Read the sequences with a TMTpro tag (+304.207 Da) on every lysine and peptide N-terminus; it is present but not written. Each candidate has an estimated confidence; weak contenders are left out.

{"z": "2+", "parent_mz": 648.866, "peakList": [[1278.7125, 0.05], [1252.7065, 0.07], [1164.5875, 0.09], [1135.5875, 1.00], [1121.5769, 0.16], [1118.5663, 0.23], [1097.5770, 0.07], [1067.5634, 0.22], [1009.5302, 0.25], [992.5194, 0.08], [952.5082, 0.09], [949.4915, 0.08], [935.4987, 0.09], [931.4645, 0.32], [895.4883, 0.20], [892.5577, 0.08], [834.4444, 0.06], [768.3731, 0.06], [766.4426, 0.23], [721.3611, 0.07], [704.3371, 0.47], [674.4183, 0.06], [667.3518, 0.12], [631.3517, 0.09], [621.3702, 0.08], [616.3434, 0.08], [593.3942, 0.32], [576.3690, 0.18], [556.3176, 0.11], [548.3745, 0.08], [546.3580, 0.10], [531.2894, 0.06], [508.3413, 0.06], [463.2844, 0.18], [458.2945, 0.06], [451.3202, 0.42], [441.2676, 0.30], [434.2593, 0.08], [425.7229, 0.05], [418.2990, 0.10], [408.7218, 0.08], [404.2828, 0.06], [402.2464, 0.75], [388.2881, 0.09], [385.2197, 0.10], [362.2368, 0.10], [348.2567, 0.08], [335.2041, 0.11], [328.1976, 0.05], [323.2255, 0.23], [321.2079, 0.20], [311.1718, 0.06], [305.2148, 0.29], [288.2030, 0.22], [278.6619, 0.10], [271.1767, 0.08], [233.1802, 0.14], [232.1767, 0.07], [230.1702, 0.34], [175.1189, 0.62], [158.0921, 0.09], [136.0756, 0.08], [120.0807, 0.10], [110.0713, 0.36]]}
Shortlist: {"GTLW[Trp->Kynurenin]EGGIR": 0.90}
PTMs: oxidation to kynurenine on W4 | Elemental formula: C51[13C]7H94N14[15N]2O17 | Calculated monoisotopic mass: 1295.7158 Da | Share of listed intensity explained: 40% | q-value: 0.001 | From protein: Arylsulfatase B (Arsb, P50429)
Peak assignments:
158.0921,y1-NH3
175.1189,y1
271.1767,y2-NH3
288.2030,y2
305.2148,whole tag
328.1976,y3-NH3
362.2368,b1
385.2197,y4-NH3
402.2464,y4
408.7218,y7-H2O++
463.2844,b2
531.2894,y5
548.3745,a3
576.3690,b3
704.3371,y6-NH3
721.3611,y6
766.4426,b4
834.4444,y7
895.4883,b5
935.4987,y8
952.5082,b6
1009.5302,b7

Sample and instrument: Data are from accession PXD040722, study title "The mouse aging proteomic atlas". The sample comes from Mus musculus. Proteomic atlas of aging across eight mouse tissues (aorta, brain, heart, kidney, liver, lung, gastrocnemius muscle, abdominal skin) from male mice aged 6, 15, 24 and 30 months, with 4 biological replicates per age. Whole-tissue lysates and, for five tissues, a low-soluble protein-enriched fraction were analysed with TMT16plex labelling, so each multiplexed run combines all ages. Recorded for this sample: strain: C57BL/6J; genotype: wild type; mixed in run: ages 6, 15, 24 and 30 months. The peptides result from digestion with trypsin. MS used: Orbitrap Fusion Lumos.